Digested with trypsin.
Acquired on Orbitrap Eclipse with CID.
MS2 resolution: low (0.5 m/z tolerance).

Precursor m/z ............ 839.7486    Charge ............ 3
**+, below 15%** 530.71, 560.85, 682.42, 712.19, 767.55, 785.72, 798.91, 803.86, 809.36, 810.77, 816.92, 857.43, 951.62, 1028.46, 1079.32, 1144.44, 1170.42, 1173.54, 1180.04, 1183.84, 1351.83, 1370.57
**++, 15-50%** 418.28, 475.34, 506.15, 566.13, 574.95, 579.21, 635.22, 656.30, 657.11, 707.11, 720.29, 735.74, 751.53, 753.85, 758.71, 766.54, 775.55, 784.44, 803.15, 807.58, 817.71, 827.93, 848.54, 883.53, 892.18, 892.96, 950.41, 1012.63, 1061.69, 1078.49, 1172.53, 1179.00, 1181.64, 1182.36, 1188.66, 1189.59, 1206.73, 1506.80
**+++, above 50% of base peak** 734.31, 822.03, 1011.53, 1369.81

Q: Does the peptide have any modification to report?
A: Affirmative: a TMTpro tag on the N-terminus.

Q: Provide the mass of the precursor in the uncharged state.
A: That works out to 2516.224 Da: (m/z − 1.00728) × 3.

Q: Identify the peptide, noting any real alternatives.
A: (+304.21)-SATAVNYHYQQTDSGQSSIR
Estimated confidence: confident

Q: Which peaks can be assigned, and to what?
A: 734.31 [y(7)], 950.41 [y(9)], 1078.49 [y(10)], 1206.73 [y(11)], 1369.81 [y(12)], 1506.80 [y(13)], 753.85 [y(13)(2+)], 635.22 [b(4)], 848.54 [b(6)], 1011.53 [b(7)], 574.95 [b(8)(2+)], 656.30 [b(9)(2+)], 720.29 [b(10)(2+)], 784.44 [b(11)(2+)], 1172.53 [b(19)(2+)], 775.55 [b(11)-H2O(2+)], 883.53 [b(13)-H2O(2+) or y(15)-H2O(2+)], 1028.46 [b(16)(2+) or y(18)(2+)], 1012.63 [b(7)+i], 1079.32 [y(10)+i]

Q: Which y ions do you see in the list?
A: y7, y9, y10, y11, y12 and y13.